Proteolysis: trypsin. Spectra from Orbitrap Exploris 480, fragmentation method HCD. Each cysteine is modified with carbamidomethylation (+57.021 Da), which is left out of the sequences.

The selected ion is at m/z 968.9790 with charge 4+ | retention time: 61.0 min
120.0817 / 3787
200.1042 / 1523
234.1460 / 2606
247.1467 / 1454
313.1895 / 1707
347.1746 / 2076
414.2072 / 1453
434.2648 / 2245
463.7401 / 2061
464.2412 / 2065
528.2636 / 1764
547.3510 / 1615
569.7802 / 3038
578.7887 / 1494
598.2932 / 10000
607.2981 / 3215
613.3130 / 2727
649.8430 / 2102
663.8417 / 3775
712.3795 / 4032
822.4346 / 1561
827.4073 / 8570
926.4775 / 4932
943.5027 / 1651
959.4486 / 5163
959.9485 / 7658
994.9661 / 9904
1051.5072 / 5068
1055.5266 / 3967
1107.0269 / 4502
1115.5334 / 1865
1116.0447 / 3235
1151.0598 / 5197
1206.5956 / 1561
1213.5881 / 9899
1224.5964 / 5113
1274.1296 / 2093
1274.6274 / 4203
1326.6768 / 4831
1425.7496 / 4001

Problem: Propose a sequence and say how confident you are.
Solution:
#1 RQDNVVDVETGIVFAQLAGNSGASTHHDMFELSLSK | 0.99

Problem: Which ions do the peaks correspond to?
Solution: 598.2932 = b11-H2O++ | 994.9661 = y19++ | 1213.5881 = b11+ | 827.4073 = b7+ | 959.9485 = y18++ M+1 | 1151.0598 = y22++ | 959.4486 = y18++ | 1224.5964 = y23++ | 1051.5072 = y20++ | 926.4775 = b8+ | 1326.6768 = b12+ | 1107.0269 = y21-NH3++ | 1274.6274 = y24++ M+1 | 712.3795 = b6+ | 1425.7496 = b13+ | 1055.5266 = b9+ | 120.0817 = immonium F | 663.8417 = b12++ | 1116.0447 = y21++ M+1 | 607.2981 = b11++ | 569.7802 = b10-H2O++ | 613.3130 = b5+ | 234.1460 = y2+ | 434.2648 = y4+ | 1274.1296 = y24++ | 347.1746 = FAQ internal | 464.2412 = b8++ M+1 | 463.7401 = b8++ | 1115.5334 = y21++ | 528.2636 = b9++ | 313.1895 = NVV internal | 547.3510 = y5+ | 822.4346 = b15++ | 1206.5956 = y10+ | 200.1042 = AQ internal | 578.7887 = b10++ | 247.1467 = VF internal | 414.2072 = b7++

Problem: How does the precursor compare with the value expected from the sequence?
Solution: Error +1.8 ppm vs. calculated m/z 968.9773.

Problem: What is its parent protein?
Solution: Coatomer subunit beta (LOC113506395, A0A7E5WW29), residues 656 to 691; it is shared, with other genes numbering 1.